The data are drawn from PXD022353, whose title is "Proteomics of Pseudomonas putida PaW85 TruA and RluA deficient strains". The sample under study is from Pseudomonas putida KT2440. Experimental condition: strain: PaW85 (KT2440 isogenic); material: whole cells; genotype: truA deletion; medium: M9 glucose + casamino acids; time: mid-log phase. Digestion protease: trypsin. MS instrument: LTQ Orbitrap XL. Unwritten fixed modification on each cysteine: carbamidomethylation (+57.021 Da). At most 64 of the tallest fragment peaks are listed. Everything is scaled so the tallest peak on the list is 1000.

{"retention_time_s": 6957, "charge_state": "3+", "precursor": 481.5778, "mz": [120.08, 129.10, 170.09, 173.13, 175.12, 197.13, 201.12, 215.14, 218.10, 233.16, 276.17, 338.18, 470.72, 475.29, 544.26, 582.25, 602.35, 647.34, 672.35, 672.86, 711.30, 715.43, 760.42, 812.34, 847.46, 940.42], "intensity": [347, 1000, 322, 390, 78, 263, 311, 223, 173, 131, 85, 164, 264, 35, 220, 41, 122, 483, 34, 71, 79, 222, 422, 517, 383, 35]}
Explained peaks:
  175.12 y1
  338.18 y2
  582.25 y4
  711.30 y5
  812.34 y6
  940.42 y7
  470.72 y7(2+)
  544.26 y8(2+)
  215.14 a2
  120.08 Imm-F
Peptide: ELLFKTEDEYR 0.99
PTMs: none; Molecular formula: C65H99N15O22; Matched intensity: 31%; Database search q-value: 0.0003; Protein's organism: Pseudomonas putida; Stretches of unproven order: E1-L3, D8-E9